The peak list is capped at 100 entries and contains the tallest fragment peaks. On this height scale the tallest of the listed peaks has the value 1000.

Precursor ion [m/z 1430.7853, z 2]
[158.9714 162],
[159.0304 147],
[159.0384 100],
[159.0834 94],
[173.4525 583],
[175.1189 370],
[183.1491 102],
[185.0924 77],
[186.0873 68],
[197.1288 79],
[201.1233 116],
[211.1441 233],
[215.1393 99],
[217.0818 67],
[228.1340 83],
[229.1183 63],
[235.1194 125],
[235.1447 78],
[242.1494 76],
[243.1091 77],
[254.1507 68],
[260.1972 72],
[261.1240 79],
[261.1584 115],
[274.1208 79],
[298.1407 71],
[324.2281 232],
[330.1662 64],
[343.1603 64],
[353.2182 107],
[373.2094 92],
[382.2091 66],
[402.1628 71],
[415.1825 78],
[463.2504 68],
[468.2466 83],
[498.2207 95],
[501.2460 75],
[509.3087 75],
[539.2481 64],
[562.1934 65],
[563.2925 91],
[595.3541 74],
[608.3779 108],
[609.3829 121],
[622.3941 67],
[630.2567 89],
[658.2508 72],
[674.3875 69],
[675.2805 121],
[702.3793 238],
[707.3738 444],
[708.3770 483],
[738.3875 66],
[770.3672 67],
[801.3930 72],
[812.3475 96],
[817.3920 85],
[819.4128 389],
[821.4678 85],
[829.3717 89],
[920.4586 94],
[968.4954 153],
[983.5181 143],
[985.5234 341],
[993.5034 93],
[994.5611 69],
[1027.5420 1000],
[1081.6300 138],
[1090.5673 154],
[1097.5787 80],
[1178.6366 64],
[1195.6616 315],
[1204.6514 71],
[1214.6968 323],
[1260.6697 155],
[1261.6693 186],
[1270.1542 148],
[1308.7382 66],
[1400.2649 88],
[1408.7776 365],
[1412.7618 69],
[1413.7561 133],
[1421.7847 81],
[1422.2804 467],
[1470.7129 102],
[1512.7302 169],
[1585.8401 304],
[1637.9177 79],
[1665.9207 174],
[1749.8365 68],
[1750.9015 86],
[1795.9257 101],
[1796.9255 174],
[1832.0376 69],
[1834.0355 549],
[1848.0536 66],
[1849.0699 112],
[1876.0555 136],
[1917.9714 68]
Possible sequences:
1. TTTEIRPLDAQINVLPIPHGSALFTR [strong, 90%]
Chemical formula: C128H210N36O38
Mass error: -1.6 ppm
Bonds covered: 7 of 25
Protein: Polyribonucleotide nucleotidyltransferase (pnp, Q8RIA1)
Precursor neutral mass: 2859.556 Da
Order taken from the database: T1-E4, I5-R6, P7-D9, A10-V14, P16-I17, P18-T25
Fragment matches: 175.1189 is y1+, 185.0924 is b2-H2O+, 324.2281 is int(LPI), 415.1825 is b4-H2O+, 563.2925 is int(PHGSAL), 674.3875 is a6+, 702.3793 is b6+, 968.4954 is y9-NH3+, 985.5234 is y9+, 1027.5420 is b9+, 1178.6366 is y11-NH3+, 1195.6616 is y11+, 1214.6968 is y22++, 1308.7382 is y12+, 1421.7847 is p-H2O++, 1422.2804 is p-NH3++, 1637.9177 is a15+, 1665.9207 is b15+, 1834.0355 is y17+, 1848.0536 is a17+, 1849.0699 is a17+ iso1, 1876.0555 is b17+

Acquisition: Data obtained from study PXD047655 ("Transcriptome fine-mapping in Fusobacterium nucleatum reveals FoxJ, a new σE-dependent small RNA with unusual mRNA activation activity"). The sample was obtained from Fusobacterium nucleatum subsp. nucleatum ATCC 23726. Recorded for this sample: strain: ATCC 23726; material: cells; genome: NZ_CP028109.1. enzyme=trypsin. Instrument = Orbitrap Fusion; fragmentation = HCD.